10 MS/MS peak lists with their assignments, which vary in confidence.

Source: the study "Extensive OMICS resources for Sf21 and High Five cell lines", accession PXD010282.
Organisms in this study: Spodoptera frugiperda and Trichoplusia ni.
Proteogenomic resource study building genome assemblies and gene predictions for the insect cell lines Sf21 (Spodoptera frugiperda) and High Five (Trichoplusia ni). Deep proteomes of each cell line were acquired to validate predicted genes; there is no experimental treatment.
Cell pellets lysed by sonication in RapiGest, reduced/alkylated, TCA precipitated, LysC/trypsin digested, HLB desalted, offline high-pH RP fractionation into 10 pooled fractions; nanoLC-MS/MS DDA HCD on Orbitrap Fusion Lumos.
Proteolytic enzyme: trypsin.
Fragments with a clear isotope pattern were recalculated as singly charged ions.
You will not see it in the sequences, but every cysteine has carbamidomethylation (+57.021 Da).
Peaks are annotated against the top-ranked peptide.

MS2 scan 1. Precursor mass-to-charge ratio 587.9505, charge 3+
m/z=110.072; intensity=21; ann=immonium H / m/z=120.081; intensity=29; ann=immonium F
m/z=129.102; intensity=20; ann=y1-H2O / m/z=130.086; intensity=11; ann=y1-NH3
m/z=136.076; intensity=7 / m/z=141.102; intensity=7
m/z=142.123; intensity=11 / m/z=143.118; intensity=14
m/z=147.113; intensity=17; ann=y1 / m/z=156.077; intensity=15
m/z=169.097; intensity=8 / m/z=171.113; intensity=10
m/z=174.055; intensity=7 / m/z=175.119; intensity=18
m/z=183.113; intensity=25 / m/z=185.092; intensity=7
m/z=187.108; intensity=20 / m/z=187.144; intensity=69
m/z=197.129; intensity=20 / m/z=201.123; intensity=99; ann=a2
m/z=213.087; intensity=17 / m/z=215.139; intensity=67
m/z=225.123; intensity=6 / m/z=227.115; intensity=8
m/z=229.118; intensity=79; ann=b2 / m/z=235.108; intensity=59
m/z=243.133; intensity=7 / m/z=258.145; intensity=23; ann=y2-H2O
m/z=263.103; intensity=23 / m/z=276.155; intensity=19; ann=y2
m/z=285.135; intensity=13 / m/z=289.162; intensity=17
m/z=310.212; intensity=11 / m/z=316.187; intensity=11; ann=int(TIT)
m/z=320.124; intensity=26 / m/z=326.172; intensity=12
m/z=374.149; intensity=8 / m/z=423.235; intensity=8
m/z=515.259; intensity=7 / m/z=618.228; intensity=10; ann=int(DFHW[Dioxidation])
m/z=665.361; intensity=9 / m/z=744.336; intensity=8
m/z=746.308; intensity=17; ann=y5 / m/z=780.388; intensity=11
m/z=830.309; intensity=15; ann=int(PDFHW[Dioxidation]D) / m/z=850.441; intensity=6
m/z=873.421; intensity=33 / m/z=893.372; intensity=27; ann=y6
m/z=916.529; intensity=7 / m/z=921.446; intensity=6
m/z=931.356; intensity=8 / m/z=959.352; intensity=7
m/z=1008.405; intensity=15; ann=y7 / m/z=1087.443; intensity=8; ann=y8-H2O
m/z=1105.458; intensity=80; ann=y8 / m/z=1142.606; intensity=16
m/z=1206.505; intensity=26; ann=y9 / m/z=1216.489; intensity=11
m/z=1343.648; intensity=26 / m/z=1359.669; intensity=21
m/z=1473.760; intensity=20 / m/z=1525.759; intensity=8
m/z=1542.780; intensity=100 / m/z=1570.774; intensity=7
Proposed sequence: VELTITPDFHW[Dioxidation]DEK (prob. 85%)

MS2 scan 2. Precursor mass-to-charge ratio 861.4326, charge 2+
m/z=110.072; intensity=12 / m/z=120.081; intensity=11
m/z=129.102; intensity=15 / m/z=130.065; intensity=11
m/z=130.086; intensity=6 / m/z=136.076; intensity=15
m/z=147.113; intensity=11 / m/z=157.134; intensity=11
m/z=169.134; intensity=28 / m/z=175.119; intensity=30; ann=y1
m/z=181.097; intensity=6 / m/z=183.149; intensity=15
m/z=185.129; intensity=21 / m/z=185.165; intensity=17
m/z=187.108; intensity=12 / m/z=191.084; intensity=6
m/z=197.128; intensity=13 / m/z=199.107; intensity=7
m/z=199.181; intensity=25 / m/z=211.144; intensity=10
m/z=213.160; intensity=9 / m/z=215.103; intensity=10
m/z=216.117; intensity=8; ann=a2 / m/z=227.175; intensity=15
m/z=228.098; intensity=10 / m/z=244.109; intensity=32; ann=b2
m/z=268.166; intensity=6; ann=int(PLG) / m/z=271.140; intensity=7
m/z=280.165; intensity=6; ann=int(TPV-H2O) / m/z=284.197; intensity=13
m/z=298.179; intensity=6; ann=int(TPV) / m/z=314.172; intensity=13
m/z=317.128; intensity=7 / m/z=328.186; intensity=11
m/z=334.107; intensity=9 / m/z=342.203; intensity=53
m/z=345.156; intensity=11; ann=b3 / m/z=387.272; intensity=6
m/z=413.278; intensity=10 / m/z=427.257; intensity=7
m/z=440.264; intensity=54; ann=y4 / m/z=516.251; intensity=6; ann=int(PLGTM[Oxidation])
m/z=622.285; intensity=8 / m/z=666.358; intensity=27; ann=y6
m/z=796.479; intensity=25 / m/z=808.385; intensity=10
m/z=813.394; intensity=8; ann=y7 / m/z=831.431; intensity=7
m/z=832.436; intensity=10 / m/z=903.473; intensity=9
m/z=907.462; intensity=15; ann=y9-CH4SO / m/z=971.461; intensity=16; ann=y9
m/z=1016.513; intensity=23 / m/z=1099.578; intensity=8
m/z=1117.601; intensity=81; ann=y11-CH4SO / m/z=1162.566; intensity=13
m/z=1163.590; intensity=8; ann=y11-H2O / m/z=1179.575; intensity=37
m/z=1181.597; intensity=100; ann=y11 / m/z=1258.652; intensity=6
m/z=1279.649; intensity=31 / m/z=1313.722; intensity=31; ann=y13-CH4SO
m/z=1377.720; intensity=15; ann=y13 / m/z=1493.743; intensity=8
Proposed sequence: GWTPVPLGTM[Oxidation]PEPPAR (prob. 90%)

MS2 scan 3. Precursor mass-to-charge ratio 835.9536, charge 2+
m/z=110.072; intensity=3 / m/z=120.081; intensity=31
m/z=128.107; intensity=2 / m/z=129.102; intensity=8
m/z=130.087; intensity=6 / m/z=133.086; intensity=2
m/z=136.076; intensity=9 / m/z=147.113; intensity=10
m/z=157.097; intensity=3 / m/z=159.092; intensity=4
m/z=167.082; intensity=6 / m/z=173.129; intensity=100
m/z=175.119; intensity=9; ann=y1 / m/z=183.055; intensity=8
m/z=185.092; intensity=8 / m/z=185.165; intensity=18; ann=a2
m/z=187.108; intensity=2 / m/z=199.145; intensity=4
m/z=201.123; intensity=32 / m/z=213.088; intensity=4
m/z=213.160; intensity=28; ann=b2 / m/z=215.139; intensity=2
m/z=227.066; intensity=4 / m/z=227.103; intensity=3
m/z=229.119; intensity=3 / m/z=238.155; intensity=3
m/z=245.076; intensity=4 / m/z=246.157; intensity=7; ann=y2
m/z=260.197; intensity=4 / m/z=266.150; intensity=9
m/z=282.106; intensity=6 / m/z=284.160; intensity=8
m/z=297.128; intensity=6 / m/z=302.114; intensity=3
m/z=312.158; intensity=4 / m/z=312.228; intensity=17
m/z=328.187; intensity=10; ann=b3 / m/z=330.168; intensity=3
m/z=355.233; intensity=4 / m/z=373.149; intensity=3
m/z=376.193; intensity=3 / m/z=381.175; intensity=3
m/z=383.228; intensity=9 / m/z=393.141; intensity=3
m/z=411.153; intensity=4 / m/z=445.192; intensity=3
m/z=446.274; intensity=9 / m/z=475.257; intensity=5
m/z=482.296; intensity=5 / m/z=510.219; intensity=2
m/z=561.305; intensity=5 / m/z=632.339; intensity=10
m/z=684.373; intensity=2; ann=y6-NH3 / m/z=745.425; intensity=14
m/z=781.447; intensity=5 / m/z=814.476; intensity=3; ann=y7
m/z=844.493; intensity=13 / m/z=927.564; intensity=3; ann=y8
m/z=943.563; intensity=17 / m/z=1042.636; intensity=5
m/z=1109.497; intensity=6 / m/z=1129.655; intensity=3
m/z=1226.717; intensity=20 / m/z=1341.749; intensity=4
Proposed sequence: VIDS[Formyl]SDVLLQVLDAR (prob. 20%); alternatively VIDSS[Formyl]DVLLQVLDAR (prob. 20%)
The site of the modification is ambiguous.

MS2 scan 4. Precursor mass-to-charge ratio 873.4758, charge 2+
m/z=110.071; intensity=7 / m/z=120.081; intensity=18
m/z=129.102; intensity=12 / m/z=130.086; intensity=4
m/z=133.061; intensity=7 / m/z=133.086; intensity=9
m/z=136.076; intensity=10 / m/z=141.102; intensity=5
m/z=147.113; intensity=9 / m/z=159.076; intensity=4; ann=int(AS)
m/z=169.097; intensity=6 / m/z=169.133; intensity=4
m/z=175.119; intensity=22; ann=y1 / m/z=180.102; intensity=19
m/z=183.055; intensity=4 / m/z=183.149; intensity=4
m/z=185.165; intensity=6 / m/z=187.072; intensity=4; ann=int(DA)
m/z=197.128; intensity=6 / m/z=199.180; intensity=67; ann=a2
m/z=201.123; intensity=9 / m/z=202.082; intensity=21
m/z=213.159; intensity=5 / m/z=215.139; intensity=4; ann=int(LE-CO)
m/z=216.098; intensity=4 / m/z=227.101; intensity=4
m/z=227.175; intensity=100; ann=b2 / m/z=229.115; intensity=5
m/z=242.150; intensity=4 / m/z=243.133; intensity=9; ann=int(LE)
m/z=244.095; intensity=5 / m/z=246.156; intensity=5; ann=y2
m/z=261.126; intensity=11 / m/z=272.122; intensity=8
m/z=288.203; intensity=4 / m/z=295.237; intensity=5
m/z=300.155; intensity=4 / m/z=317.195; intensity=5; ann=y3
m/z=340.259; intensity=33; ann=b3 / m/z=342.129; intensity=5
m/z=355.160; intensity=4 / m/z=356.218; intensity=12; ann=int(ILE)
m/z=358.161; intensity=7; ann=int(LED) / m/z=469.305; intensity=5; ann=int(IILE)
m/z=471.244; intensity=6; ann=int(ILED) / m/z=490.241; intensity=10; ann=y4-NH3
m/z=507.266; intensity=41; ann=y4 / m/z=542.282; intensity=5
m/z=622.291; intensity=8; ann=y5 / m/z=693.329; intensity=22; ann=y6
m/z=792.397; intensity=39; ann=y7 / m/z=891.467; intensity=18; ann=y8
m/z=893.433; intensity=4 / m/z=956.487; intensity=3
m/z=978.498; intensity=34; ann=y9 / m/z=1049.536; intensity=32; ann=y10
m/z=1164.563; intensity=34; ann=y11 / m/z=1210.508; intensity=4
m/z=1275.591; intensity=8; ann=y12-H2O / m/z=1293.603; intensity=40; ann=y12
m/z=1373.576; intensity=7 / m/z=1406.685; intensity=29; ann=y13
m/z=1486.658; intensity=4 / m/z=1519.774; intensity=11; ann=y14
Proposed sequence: LIILEDASVVADW[Trp->Kynurenin]AAR (prob. 90%)

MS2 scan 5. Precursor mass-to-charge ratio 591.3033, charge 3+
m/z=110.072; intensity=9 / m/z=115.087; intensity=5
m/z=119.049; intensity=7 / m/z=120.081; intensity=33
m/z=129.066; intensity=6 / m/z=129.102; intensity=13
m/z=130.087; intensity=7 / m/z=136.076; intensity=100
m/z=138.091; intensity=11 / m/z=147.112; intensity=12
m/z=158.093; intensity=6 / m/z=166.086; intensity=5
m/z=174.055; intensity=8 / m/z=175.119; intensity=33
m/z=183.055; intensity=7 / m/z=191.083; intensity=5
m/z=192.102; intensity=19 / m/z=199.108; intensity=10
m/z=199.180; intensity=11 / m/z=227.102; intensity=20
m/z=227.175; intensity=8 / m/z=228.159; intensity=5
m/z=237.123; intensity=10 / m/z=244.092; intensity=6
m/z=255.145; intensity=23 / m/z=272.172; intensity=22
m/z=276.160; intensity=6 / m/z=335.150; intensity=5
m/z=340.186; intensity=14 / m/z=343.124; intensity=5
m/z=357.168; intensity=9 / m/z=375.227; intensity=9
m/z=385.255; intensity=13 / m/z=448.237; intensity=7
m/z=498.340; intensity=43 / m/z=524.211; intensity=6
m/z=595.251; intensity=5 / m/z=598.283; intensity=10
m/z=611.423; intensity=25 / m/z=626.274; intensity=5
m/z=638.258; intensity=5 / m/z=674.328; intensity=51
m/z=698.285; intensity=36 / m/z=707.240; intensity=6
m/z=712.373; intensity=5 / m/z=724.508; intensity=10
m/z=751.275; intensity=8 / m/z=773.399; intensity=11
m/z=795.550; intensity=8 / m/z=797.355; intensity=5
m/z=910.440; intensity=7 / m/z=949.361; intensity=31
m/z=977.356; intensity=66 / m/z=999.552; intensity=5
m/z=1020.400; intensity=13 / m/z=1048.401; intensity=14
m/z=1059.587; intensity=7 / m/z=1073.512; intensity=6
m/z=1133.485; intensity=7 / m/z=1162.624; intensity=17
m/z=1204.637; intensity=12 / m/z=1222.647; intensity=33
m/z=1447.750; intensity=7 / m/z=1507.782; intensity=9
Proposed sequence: unknown

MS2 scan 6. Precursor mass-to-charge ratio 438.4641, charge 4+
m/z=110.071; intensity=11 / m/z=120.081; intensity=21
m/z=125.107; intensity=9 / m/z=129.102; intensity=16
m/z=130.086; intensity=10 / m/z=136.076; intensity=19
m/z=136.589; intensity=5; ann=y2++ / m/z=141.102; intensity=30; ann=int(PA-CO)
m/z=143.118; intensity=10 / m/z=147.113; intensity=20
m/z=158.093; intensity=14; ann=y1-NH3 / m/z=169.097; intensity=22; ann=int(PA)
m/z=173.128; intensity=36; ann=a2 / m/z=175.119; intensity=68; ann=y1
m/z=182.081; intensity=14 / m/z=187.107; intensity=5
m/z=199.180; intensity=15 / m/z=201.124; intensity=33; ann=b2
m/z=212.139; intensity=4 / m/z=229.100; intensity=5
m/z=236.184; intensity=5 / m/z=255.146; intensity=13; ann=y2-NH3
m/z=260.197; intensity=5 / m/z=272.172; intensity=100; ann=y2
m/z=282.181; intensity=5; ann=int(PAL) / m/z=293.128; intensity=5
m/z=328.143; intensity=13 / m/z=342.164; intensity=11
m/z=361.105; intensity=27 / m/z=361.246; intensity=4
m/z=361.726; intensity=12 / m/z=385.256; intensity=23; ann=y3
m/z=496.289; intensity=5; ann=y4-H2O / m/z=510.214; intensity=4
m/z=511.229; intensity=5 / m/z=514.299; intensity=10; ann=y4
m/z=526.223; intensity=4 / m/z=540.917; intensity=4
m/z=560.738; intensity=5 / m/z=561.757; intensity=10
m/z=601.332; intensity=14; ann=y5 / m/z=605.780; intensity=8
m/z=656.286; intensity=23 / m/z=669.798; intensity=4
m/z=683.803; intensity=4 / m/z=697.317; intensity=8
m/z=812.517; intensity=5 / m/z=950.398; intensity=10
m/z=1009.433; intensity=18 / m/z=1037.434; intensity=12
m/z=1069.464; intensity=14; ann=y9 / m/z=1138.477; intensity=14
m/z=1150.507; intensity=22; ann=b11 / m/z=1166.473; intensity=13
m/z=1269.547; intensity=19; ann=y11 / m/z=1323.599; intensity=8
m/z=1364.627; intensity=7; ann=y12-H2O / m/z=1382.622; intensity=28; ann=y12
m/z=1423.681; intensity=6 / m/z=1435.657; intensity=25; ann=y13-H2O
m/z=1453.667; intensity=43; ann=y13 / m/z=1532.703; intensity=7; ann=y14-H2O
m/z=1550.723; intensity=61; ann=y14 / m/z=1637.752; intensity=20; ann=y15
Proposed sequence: LSPALAELMGESELPR + a calcium ion in place of two protons (+37.947 Da) (site open) (prob. 90%)

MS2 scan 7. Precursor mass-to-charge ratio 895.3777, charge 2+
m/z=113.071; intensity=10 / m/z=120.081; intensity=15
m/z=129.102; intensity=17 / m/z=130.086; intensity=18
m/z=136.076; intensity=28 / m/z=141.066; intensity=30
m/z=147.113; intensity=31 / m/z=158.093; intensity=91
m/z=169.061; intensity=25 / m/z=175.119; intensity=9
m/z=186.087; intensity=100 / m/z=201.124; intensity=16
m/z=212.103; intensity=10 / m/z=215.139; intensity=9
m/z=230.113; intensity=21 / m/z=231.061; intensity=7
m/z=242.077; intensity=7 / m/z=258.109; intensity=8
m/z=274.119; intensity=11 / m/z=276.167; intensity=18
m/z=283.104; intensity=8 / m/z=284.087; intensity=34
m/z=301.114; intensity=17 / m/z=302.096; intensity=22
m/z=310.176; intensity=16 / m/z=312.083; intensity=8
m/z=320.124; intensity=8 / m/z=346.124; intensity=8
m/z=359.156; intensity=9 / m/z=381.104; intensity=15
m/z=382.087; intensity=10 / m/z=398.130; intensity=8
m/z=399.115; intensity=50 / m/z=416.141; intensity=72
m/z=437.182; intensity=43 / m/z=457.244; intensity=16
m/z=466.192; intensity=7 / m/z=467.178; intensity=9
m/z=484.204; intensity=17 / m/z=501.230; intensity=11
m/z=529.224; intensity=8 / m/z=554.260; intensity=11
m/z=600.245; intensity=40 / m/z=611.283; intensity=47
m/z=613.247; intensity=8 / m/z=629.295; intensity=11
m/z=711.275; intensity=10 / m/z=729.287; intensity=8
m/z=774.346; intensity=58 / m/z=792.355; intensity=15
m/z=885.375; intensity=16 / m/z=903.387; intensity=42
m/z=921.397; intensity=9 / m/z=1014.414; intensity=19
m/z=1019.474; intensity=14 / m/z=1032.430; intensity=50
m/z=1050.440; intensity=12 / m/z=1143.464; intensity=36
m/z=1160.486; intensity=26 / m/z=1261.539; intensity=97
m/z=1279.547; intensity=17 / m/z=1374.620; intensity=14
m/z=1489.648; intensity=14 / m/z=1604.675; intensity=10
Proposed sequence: no reliable match

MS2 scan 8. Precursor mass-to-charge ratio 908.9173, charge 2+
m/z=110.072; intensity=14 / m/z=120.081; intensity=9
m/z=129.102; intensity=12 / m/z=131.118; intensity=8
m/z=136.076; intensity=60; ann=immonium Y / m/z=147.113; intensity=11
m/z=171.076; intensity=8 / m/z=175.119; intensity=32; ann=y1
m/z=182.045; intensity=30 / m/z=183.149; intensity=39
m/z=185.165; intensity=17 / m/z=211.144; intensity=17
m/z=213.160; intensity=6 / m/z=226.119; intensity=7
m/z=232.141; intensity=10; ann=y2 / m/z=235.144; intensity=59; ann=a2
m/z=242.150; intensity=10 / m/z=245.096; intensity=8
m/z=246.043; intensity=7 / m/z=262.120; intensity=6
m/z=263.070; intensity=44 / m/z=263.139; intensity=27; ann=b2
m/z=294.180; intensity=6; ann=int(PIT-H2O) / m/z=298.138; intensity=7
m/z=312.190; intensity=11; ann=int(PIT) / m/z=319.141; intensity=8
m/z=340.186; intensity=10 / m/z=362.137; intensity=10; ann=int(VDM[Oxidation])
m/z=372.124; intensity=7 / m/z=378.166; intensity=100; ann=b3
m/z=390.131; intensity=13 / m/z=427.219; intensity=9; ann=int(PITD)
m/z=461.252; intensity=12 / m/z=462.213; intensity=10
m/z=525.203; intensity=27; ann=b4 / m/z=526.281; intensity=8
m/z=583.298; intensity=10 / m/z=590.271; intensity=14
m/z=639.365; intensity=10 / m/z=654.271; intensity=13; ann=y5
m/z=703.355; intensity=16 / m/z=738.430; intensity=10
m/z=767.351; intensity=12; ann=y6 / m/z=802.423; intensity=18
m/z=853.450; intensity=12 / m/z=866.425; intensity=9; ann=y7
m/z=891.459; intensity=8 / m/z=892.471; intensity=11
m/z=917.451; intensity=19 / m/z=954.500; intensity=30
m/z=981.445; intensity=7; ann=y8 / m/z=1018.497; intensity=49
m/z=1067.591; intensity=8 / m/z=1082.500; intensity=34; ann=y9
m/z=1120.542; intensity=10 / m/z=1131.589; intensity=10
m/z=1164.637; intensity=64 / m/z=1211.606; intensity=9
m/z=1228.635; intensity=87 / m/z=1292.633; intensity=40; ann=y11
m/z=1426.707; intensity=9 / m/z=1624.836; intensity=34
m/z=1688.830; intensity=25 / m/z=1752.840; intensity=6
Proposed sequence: YVDM[Oxidation]PITDVLQM[Dioxidation]MGR (prob. 50%); alternatively YVDM[Oxidation]PITDVLQMM[Dioxidation]GR (prob. 35%)
The site of the modification is ambiguous.

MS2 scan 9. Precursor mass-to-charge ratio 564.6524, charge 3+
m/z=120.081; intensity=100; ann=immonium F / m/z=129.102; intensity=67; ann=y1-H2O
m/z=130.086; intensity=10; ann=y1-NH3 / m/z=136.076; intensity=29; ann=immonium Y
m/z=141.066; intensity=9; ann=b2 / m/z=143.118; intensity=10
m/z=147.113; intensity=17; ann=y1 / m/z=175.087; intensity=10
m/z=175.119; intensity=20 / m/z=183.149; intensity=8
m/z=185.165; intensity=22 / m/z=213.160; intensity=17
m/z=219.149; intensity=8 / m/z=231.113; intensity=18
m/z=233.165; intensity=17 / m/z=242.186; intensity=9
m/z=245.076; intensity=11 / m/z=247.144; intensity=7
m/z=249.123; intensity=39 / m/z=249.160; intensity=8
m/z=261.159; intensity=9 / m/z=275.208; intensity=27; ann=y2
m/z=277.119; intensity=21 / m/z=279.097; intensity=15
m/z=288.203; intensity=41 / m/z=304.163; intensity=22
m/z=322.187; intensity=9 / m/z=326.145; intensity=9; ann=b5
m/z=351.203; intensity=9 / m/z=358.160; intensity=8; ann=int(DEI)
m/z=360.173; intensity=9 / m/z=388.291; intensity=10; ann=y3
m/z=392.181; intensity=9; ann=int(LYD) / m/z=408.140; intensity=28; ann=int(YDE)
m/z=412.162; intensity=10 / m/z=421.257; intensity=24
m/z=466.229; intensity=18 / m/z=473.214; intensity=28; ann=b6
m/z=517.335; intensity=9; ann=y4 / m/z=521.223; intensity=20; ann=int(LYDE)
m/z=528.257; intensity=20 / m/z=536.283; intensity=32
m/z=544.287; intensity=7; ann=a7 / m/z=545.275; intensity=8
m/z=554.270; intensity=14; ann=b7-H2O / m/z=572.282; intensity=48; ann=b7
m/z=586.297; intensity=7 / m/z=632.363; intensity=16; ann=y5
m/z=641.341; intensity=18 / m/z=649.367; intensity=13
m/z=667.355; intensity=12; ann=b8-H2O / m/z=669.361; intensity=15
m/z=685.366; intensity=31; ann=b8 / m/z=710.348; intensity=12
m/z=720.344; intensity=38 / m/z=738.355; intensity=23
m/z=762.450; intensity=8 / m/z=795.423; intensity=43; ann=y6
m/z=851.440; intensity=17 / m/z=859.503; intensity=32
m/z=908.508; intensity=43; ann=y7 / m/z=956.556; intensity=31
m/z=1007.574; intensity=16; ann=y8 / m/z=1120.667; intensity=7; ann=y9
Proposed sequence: GT[Dehydrated]GGAFVLVLYDEIKK (prob. 85%)

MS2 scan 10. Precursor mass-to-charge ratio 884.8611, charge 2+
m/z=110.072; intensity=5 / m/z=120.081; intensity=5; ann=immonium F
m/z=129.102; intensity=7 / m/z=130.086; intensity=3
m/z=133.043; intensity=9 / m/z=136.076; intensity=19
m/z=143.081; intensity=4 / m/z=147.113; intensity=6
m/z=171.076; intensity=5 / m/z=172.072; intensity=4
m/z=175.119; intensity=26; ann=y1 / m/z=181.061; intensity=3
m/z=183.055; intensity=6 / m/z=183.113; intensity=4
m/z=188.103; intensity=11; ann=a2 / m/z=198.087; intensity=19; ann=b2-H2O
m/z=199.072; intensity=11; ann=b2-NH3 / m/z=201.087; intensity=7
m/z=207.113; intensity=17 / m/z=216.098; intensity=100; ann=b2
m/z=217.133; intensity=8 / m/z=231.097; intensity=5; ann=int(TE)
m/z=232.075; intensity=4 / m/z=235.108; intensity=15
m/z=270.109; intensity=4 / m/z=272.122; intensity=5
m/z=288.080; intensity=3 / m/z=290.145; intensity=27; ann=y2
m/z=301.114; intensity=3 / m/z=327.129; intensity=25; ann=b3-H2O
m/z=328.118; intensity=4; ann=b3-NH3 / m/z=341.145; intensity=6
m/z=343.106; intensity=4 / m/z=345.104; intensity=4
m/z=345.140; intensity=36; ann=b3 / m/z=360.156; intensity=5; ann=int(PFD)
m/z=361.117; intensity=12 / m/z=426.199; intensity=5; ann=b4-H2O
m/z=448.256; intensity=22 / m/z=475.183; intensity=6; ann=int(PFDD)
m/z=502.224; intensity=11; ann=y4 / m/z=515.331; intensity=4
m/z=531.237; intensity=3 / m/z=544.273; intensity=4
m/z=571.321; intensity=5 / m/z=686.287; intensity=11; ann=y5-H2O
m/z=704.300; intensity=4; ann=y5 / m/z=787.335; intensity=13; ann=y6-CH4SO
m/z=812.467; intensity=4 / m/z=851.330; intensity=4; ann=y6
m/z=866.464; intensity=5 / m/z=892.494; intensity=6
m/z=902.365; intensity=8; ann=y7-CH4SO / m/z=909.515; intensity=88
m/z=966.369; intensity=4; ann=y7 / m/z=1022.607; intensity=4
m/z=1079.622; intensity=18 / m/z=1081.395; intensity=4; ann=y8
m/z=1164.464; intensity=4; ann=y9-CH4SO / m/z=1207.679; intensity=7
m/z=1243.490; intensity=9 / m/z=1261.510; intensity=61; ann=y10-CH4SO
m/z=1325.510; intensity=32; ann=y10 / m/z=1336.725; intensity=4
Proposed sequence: NTEVPFDDM[Oxidation]W[Oxidation]PDDR (prob. 75%)